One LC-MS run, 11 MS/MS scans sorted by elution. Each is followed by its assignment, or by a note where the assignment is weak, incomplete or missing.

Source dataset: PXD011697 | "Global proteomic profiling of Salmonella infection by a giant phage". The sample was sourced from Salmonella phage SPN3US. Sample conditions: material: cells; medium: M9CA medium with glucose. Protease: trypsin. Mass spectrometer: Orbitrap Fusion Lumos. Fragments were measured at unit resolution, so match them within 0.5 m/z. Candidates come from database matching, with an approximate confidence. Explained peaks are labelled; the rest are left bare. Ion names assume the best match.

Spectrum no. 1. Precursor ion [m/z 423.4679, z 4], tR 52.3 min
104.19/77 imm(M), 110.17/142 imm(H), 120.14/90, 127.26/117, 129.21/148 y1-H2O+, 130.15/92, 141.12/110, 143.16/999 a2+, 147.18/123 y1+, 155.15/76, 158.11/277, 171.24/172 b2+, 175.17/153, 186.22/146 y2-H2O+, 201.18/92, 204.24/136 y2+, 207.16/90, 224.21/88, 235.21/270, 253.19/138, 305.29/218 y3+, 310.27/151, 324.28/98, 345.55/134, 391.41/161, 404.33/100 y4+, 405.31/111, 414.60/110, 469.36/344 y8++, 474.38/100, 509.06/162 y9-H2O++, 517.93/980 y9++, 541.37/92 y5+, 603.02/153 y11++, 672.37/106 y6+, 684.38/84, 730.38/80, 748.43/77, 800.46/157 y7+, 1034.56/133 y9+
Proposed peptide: GLNAMGIPHQMHVTGK - 99%

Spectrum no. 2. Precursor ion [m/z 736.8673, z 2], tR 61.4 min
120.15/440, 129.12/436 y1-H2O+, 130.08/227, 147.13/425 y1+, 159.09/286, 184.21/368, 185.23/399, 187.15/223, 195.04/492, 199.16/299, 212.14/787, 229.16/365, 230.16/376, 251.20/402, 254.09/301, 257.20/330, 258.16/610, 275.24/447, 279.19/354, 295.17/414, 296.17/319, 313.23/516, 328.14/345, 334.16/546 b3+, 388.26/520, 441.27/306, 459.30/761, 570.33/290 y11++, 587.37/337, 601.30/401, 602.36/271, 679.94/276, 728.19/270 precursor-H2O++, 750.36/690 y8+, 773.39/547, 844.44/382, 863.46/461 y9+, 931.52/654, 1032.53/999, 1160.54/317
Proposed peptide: FADYLLGTTDGTAK - 90%

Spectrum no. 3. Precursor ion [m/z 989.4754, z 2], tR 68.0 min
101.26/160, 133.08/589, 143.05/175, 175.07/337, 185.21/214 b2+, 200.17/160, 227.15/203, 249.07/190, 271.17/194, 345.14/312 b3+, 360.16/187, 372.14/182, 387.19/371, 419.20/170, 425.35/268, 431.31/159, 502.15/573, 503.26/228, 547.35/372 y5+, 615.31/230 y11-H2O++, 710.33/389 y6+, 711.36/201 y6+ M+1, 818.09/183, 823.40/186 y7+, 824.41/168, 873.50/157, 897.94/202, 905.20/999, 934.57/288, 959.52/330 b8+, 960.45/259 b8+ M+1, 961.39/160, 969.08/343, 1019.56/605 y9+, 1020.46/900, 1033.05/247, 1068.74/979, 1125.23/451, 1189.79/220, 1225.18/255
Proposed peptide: IAC[+57.0215]PEC[+57.0215]DIPVIYGNTQK - 90%

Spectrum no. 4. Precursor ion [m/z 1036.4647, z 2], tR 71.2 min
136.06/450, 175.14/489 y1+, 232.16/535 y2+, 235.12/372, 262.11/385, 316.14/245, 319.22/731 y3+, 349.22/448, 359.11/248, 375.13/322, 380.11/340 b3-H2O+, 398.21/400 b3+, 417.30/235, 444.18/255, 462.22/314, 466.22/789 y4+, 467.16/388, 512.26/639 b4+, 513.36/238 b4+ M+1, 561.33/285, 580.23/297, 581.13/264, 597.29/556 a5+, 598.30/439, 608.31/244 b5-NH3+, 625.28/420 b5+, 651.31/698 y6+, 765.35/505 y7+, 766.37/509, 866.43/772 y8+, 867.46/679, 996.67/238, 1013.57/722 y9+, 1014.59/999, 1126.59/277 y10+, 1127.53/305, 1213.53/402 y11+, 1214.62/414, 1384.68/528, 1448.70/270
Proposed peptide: YSM[+15.9949]NISM[+15.9949]SLFTNGQFSGR - 99%

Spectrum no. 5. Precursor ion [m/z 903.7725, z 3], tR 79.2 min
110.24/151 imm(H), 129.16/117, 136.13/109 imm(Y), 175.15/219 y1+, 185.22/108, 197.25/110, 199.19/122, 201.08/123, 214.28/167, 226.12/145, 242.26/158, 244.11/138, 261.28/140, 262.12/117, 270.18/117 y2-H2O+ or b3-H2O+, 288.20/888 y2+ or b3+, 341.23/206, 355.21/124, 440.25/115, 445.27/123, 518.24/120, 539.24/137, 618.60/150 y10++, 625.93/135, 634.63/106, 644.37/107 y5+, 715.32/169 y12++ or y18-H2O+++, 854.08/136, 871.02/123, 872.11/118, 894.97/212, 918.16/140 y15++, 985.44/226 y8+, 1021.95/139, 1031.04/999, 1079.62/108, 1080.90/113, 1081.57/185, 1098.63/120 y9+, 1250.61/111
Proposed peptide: ASENM[+15.9949]TPQEYIGHHLNNLQLDLR - 90%

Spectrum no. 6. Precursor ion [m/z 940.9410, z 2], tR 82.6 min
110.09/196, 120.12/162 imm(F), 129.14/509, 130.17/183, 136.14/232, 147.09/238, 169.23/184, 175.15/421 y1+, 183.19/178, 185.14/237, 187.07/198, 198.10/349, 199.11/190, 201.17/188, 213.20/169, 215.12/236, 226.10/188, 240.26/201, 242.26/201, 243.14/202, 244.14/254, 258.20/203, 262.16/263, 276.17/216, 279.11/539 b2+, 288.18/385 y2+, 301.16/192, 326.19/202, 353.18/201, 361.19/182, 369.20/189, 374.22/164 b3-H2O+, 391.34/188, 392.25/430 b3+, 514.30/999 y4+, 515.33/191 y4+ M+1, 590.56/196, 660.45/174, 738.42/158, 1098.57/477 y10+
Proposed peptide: MM[+15.9949]LFDEPTSALDPELR - 60%; else M[+15.9949]MLFDEPTSALDPELR - 25%
Localization is not certain.

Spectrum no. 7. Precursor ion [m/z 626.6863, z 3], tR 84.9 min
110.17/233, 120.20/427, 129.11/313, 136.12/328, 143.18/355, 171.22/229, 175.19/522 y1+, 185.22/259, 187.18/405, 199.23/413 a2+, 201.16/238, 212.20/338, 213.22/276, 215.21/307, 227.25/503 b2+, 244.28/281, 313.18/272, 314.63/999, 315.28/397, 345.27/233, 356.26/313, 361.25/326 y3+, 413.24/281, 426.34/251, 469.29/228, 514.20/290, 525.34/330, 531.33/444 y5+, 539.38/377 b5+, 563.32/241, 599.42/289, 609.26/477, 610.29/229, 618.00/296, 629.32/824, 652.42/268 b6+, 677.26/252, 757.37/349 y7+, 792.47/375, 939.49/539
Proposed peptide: LLLQALQGGGGLEPGLADR - 90%

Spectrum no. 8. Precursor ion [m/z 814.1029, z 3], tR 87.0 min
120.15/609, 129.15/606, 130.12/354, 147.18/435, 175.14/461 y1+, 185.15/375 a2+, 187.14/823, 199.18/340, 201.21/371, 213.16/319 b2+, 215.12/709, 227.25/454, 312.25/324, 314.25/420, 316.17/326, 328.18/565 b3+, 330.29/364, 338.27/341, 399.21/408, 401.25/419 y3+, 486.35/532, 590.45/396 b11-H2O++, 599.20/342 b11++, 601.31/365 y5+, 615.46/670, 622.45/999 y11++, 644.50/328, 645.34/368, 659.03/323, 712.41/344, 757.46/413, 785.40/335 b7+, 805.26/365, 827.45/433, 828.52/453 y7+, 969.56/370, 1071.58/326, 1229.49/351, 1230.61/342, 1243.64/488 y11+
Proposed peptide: LVDM[+15.9949]PNVVEAIPGM[+15.9949]NNITVILR - 90%

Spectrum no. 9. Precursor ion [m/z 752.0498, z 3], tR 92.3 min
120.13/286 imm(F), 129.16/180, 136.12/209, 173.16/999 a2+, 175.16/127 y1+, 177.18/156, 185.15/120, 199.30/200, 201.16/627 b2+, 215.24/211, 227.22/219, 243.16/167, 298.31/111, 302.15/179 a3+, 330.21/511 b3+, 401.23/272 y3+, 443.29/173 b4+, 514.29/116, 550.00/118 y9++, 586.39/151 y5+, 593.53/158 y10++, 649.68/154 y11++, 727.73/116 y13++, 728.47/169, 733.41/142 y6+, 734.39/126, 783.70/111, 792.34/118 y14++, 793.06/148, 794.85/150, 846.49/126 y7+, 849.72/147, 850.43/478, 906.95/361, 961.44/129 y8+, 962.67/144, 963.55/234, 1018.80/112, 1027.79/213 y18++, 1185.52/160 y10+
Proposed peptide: SLELIDEGVISHDLFNAPER - 99%

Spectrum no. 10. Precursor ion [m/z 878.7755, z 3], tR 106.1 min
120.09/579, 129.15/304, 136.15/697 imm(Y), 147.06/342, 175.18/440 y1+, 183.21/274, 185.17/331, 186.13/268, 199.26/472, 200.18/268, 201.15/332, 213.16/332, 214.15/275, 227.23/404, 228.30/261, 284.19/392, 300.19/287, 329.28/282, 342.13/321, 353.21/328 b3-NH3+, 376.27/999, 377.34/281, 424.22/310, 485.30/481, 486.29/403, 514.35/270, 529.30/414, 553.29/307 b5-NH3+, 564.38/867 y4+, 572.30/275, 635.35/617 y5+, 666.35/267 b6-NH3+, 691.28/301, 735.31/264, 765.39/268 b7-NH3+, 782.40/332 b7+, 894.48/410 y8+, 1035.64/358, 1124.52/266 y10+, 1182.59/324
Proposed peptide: QLQAEIVVSLVDSQTEGAMAPYER - 90%

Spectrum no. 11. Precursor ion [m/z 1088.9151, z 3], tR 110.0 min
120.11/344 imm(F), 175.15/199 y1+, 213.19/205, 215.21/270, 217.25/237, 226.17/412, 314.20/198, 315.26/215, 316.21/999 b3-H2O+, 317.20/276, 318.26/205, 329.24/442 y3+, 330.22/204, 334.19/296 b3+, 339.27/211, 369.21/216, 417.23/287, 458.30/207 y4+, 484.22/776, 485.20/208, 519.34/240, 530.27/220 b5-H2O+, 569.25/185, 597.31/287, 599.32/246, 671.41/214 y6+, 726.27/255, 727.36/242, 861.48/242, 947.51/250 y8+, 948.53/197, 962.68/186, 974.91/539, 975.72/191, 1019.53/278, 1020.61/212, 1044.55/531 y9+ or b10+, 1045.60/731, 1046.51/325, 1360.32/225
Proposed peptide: FSVITPQISAAGVEHLDTILQPYINVEPGR - 60%; else anything else - 40%